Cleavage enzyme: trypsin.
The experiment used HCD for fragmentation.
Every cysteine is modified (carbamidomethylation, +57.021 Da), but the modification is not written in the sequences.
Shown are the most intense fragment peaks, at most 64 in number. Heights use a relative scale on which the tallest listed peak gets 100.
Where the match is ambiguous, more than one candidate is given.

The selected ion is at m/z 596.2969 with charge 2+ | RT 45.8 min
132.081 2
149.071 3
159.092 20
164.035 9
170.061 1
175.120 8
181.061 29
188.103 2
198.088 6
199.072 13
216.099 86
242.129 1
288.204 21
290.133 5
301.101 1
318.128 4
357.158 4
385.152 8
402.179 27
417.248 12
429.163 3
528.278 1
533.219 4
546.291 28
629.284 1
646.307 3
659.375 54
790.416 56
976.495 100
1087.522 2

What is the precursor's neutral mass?
Neutral mass: 1190.579 Da; formula: (m/z − 1.00728) × 2.

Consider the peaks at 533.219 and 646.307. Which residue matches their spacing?
The observed gap, 113.088, agrees with the residue mass of leucine or isoleucine (L/I), 113.084.

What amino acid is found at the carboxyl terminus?
Arginine [R].

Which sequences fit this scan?
SQWMLEQ(deam)LR (prob. 99%)

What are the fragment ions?
y7 at 976.495 | b2 at 216.099 | y6 at 790.416 | y5 at 659.375 | y4 at 546.291 | b3 at 402.179 | y2 at 288.204 | Imm-W at 159.092 | b2-NH3 at 199.072 | y3 at 417.248 | b3-NH3 at 385.152 | y1 at 175.120 | b2-H2O at 198.088 | int(WM-CO) at 290.133 | int(WM) at 318.128 | b4 at 533.219 | b5 at 646.307 | a2 at 188.103 | y8-NH3 at 1087.522 | y4-H2O at 528.278 | b5-NH3 at 629.284

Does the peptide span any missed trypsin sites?
Count: 0.

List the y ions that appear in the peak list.
y1, y2, y3, y4, y5, y6 and y7.

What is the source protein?
Syntaxin-binding protein 6 (STXBP6, Q8NFX7), residues 78 to 86.